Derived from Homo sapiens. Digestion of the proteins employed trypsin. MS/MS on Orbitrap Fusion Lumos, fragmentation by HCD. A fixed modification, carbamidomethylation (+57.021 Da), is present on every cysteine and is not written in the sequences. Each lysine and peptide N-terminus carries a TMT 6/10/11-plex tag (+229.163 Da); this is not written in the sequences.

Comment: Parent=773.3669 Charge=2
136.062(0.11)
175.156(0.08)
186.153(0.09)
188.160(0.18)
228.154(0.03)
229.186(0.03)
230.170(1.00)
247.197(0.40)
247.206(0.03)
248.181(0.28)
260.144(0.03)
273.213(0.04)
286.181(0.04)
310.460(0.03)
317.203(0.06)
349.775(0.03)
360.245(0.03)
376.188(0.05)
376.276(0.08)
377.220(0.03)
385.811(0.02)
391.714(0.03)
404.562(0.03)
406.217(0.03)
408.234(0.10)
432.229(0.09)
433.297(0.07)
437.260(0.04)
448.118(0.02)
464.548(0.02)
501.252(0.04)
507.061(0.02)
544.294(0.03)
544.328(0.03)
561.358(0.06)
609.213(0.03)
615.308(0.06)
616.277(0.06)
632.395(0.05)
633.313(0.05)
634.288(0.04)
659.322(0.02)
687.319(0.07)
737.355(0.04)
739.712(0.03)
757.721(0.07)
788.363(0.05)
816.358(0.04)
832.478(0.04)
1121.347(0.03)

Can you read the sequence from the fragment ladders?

The precursor is at m/z 773.3669, its charge is 2+, and its neutral mass is 1544.719 Da.

y series, read from the C-terminus, beginning at water plus a proton (19.018):
y1 376.276: +357.258 = K(+229.16)
y2 433.297: +57.021 = G
y3 561.358: +128.061 = Q
y4 632.395: +71.037 = A
y6 832.478: +200.083 = maybe A + E; order not shown
End of the y ladder to MH+: 713.25 = an unread stretch

b ions read from the N-terminal end; the starting point is a proton (1.007):
b1 317.203: +316.196 = S with the terminal +229.16
b2 432.229: +115.026 = D

From b 432.229, y 832.478 and the neutral mass: 282.03 = an unread stretch

Reading, N- to C-terminus: SD[282.03 Da][200.083 Da]AQGK (unresolved stretches are given as masses).

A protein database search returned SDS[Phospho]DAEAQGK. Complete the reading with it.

S[Phospho]D weighs 282.025, for the gap of 282.03.
AE weighs 200.080, for the gap of 200.083.
Its calculated mass is 1544.713 Da, and the precursor gives 1544.719.

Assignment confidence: 0.99
Explained peaks:
  376.276 y1
  433.297 y2
  561.358 y3
  632.395 y4
  832.478 y6
  317.203 b1
  432.229 b2
  544.328 y3-17
  408.234 y6-17(2+)
  501.252 b3-98
  616.277 b4-98
  687.319 b5-98
  816.358 b6-98
  230.170 intact tag